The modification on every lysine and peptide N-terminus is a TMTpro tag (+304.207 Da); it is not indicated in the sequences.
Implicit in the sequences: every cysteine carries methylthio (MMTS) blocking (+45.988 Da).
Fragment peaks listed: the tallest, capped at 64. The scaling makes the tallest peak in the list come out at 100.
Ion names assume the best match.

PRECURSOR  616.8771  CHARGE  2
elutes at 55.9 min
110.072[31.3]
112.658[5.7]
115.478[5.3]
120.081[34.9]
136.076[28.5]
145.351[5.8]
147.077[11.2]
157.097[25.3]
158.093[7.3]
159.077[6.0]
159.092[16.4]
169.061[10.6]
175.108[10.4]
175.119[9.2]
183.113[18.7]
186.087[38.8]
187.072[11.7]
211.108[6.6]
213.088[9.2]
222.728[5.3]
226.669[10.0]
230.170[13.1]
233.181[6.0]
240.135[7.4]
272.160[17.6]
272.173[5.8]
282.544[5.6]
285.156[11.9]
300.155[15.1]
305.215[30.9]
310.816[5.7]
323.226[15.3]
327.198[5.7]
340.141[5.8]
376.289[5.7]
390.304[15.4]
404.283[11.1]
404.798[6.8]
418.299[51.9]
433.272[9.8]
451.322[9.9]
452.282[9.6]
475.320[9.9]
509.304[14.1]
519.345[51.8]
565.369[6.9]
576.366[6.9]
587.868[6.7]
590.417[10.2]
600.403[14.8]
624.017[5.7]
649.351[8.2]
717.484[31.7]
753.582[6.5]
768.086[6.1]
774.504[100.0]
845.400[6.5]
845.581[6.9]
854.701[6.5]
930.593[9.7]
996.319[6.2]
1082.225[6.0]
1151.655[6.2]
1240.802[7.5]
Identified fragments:
- y2, 175.108
- b1, 418.299
- b2, 519.345
- b4, 717.484
- b5, 774.504
- b7, 930.593
- y2-H2O, 157.097
- y3-H2O, 285.156
- b3-H2O, 600.403
- a1, 390.304
- a3, 590.417
- cleaved tag, 305.215
Ranking:
1. ITVVGVGQVG (prob. 0.99)
PTMs: only the fixed ones
Share of listed intensity explained: 40%
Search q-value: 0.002
Protein: L-lactate dehydrogenase B chain (LDHB, P07195)
Protein positions: 24-33
Taxon: Homo sapiens
Specificity: one end was not made by the enzyme
Residues whose order the peaks leave open: V6-G7, V9-G10

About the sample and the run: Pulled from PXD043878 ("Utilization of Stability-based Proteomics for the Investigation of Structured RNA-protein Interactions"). Organism(s): Homo sapiens. Conditions of this sample: strain: LNCaP; material: nuclear lysate. Digestion of the proteins employed trypsin. Spectra were acquired by HCD fragmentation; the instrument was Orbitrap Exploris 480.